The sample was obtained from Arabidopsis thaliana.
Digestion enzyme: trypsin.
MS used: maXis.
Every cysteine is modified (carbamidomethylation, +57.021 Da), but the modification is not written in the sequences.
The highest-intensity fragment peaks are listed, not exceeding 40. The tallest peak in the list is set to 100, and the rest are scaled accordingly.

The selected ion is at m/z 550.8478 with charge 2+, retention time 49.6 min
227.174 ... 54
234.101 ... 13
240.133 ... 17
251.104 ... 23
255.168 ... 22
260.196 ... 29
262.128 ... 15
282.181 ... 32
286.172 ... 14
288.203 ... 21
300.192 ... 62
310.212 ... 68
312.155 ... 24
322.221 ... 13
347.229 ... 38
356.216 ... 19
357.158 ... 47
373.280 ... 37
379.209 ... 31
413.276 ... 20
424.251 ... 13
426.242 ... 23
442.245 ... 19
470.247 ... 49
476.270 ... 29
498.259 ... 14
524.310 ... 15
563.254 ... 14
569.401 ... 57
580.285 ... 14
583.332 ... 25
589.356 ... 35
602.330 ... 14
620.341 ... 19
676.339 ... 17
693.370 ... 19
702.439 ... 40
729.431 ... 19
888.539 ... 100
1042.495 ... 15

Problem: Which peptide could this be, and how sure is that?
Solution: IVSVLLESIK
Probability correct: 99%

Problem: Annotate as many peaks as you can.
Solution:
ion	m/z
y8+	888.539
b3+	300.192
y6+	702.439
y3+	347.229
y5+	589.356
b3-H2O+	282.181
y2+	260.196
y4+	476.270
int(SVLL)	413.276
int(LLE)	356.216
y5-H2O++	286.172

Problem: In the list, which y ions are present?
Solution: y2, y3, y4, y5, y6 and y8.

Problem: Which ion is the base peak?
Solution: m/z: 888.539 | Ion: y8+ | Description: the last 8 residues (SVLLESIK), charge 1+

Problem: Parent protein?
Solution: Importin N-terminal domain-containing protein (AXX17_At3g08530, A0A178VBV4), residues 459 to 468; the same sequence is also encoded elsewhere (other genes: 8).

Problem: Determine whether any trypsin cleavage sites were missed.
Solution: Missed cleavages: none.